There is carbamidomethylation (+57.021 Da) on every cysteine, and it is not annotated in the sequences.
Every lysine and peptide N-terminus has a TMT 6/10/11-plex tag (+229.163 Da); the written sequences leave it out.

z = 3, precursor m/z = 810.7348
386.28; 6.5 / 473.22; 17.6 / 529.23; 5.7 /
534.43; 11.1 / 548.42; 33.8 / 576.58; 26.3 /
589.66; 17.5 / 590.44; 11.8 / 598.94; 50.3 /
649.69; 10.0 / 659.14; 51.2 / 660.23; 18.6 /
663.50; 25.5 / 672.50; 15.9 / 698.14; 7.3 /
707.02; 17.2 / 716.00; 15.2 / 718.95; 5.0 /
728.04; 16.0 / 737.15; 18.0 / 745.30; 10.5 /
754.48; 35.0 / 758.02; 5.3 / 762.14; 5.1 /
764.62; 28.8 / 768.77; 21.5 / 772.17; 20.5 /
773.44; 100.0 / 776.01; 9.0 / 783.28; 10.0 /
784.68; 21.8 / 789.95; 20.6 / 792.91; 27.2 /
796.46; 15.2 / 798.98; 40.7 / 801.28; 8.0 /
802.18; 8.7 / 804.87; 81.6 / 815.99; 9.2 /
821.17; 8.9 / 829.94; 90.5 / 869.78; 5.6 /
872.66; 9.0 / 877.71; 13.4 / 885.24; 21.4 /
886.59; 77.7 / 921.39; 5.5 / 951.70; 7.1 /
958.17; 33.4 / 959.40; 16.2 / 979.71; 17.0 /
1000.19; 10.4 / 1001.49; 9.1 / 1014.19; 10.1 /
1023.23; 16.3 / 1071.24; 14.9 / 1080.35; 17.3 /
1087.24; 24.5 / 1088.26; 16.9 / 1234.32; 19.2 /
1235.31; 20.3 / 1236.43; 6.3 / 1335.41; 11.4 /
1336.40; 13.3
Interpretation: AVENGEEHTFSDLIWSNPR
Estimated confidence: 0.99
PTMs: only the fixed ones
Elemental formula: C104[13C]4H161N28[15N]O35
Theoretical neutral mass: 2429.1814 Da
Backbone bonds with an ion: 11 of 18
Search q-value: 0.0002
From protein: Ankyrin repeat and LEM domain-containing protein 2 (Ankle2, Q6P1H6)
Protein's organism: Mus musculus
Observed mass: 2429.183 Da
Residues whose order the peaks leave open: A1-E3, N4-E7, N17-R19
Peak annotations: 473.22: y4, 529.23: b3, 548.42: b8²⁺, 589.66: b9-H2O²⁺, 598.94: b9²⁺, 659.14: y5, 660.23: y5 isotope, 672.50: b10²⁺, 716.00: b11²⁺, 737.15: y12²⁺, 772.17: y6, 773.44: b12²⁺, 804.87: parent-H2O³⁺, 829.94: b13²⁺, 885.24: y7, 886.59: b14²⁺, 951.70: y16²⁺, 958.17: b7, 979.71: b15²⁺, 1000.19: y8, 1023.23: b16²⁺, 1087.24: y9, 1088.26: y9 isotope, 1234.32: y10, 1335.41: y11

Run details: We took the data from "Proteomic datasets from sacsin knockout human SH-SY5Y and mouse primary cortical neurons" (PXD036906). Derived from Mus musculus. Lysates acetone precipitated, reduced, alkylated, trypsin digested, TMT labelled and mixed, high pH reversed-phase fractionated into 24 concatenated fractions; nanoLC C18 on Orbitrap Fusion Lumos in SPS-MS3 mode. Digestion enzyme: trypsin. Fragmentation was carried out by CID. MS2 resolution: low (0.5 m/z tolerance).